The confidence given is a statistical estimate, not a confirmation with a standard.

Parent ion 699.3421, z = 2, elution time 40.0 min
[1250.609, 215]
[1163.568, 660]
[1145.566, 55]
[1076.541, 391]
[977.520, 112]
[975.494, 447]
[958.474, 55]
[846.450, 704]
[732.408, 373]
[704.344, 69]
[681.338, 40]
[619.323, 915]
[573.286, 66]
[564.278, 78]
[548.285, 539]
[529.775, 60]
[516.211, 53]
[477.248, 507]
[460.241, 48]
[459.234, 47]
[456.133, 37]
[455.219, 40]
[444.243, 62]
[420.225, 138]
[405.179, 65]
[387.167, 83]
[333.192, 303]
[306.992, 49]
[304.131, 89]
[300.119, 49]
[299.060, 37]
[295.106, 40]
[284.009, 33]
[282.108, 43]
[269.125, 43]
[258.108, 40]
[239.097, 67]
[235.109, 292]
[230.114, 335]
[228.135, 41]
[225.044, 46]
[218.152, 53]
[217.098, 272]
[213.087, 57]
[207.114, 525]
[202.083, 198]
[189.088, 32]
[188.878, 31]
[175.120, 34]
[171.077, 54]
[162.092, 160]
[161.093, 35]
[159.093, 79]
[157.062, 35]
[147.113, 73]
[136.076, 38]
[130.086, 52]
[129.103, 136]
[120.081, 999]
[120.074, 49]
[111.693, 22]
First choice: FSSTENLAAGSWK (high)
Mods: none | Elemental formula: C62H92N16O21 | Monoisotopic mass: 1396.6623 Da | Intensity explained: 80% | Backbone bonds with an ion: 12 of 12 | Taxon: Homo sapiens | Measured neutral mass: 1396.670 Da | Stretches of unproven order: none
Interpreted peaks:
- y(1), 147.113
- y(2), 333.192
- y(3), 420.225
- y(4), 477.248
- y(5), 548.285
- y(6), 619.323
- y(7), 732.408
- y(8), 846.450
- y(9), 975.494
- y(10), 1076.541
- y(11), 1163.568
- y(12), 1250.609
- b(2), 235.109
- y(1)-H2O, 129.103
- y(1)-NH3, 130.086
- y(4)-H2O, 459.234
- y(9)-NH3, 958.474
- y(10)-H2O++, 529.775
- y(11)-H2O, 1145.566
- y(11)-H2O++, 573.286
- b(2)-H2O, 217.098
- b(3)-H2O, 304.131
- b(4)-H2O, 405.179
- a(2), 207.114
- internal ST-CO, 161.093
- internal ST-H2O, 171.077
- internal ST, 189.088
- internal NL, 228.135
- imm F, 120.081
- imm W, 159.093

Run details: Sampled organism(s): Homo sapiens. Fragment ions were generated by HCD.